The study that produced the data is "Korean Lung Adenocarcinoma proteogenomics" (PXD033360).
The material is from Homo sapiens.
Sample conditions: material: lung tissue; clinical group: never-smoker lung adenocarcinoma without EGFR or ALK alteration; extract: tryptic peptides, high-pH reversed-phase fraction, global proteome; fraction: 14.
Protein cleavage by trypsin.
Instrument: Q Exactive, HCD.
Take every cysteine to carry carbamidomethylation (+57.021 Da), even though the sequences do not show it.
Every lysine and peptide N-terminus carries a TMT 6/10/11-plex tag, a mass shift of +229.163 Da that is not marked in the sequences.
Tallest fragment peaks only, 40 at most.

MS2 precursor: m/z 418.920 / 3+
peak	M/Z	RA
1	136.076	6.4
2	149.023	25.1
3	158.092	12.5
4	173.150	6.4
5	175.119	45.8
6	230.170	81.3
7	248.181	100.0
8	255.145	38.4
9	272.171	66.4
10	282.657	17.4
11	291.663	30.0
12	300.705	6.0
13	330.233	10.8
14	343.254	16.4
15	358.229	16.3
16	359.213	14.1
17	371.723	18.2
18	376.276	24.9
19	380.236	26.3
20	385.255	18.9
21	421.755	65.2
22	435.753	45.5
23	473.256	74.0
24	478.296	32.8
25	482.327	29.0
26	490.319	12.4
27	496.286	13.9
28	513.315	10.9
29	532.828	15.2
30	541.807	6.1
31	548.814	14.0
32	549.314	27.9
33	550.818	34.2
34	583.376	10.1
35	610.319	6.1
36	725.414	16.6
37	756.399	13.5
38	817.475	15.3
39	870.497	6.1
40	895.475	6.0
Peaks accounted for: y1 +R = 175.119; y2 +P = 272.171; y3 +L = 385.255; y4 +Q = 513.315; y6 +EN = 756.399; b1 +L = 343.254; b4²⁺ +REN = 371.723; b5 +Q = 870.497; b5²⁺ = 435.753; y1-NH3 = 158.092; y2-NH3 = 255.145; y4-NH3 = 496.286; y7-NH3 = 895.475; b2-NH3 = 482.327; b4-NH3 = 725.414; intact tag = 230.170
Interpretation: LRENQLPR, near certain, 99%
Modifications: only the fixed ones; Matched intensity: 42%; Cleavages seen: 6 of 7; From protein: DNA-directed RNA polymerases I, II, and III subunit RPABC1 (POLR2E, P19388); Species: Homo sapiens; Measured neutral mass: 1253.738 Da